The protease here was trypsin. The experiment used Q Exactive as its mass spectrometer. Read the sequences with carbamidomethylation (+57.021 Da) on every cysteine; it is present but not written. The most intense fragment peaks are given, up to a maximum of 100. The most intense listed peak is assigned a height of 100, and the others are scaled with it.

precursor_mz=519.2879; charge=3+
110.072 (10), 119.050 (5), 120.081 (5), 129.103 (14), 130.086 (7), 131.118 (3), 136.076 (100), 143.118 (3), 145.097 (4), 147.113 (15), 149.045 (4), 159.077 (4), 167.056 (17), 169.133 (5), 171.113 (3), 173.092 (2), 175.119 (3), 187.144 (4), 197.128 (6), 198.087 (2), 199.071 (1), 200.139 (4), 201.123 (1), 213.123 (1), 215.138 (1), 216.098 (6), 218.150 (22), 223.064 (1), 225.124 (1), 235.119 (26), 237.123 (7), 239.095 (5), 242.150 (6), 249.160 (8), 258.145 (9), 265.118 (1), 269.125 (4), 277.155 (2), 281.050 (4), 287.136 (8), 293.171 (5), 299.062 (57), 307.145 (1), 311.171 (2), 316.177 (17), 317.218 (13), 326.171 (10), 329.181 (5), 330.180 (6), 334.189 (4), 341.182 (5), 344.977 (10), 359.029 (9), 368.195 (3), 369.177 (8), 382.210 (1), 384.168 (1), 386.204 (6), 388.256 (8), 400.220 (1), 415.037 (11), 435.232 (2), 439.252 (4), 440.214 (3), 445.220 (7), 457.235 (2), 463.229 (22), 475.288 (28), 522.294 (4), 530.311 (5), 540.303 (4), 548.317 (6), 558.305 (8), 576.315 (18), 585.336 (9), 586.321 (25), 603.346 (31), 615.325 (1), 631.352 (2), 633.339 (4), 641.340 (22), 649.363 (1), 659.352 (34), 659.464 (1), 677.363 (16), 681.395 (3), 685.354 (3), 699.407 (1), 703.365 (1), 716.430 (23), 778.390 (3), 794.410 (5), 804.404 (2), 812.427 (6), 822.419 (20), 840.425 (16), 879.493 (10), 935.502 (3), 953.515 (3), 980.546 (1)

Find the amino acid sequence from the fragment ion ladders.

A precursor at m/z 519.2879 with charge 3+ means a neutral mass of 1554.842 Da.

The y ladder begins at 19.018 (water plus a proton) and is read from the C-terminus:
y1 147.113: +128.095 = K
y2 218.150: +71.037 = A
y3 317.218: +99.068 = V
y4 388.256: +71.038 = A
y5 475.288: +87.032 = S
y6 603.346: +128.058 = Q
y7 716.430: +113.084 = L/I
y8 879.493: +163.063 = Y
y9 980.546: +101.053 = T
Subtracting the last y ion from MH+: 575.30 = a gap, left open

b series, N-terminal end first, starting from the mass of a proton (1.007):
b2 235.119: +234.112 = a gap, perhaps A + Y, or F + S, or H + P
b3 334.189: +99.070 = V
b4 463.229: +129.040 = E
b5 576.315: +113.086 = L/I
b6 677.363: +101.048 = T
b7 840.425: +163.062 = Y
b8 953.515: +113.090 = L/I

The steps fix (234.112 Da)VELTYLQSAVAK, where a mass stands for residues that they leave open. Each L may be isoleucine.

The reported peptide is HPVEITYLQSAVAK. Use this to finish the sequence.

234.112: HP, 234.112 by calculation
Its calculated mass is 1554.841 Da, and the precursor gives 1554.842.

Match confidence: firm, 99%
What each peak is: 110.07 is Imm-H, 129.10 is y1-H2O, 130.09 is y1-NH3, 136.08 is Imm-Y, 143.12 is internal-AV-CO, 147.11 is y1, 159.08 is internal-SA, 169.13 is internal-PV-CO, 171.11 is internal-AV, 187.14 is internal-IT-CO, 197.13 is internal-PV, 198.09 is internal-QS-H2O, 200.14 is y2-H2O, 201.12 is y2-NH3, 215.14 is internal-IT, 216.10 is internal-QS, 218.15 is y2, 235.12 is b2, 237.12 is internal-TY-CO, 242.15 is internal-LQ, 249.16 is internal-YL-CO, 258.15 is internal-SAV, 265.12 is internal-TY, 269.13 is internal-QSA-H2O, 277.16 is internal-YL, 287.14 is internal-QSA, 293.17 is y6-H2O^2+, 311.17 is internal-LQS-H2O, 316.18 is b3-H2O, 317.22 is y3, 326.17 is internal-PVE, 329.18 is internal-LQS, 330.18 is b6-H2O^2+, 334.19 is b3, 386.20 is internal-QSAV, 388.26 is y4, 400.22 is internal-LQSA, 435.23 is a4, 439.25 is internal-PVEI, 445.22 is b4-H2O, 463.23 is b4, 475.29 is y5, 540.30 is internal-PVEIT, 548.32 is a5, 558.31 is b5-H2O, 576.32 is b5, 585.34 is y6-H2O, 586.32 is y6-NH3, 603.35 is y6, 649.36 is a6, 659.35 is b6-H2O, 677.36 is b6, 699.41 is y7-NH3, 703.37 is internal-PVEITY, 716.43 is y7, 812.43 is a7, 822.42 is b7-H2O, 840.43 is b7, 879.49 is y8, 935.50 is b8-H2O, 953.52 is b8, 980.55 is y9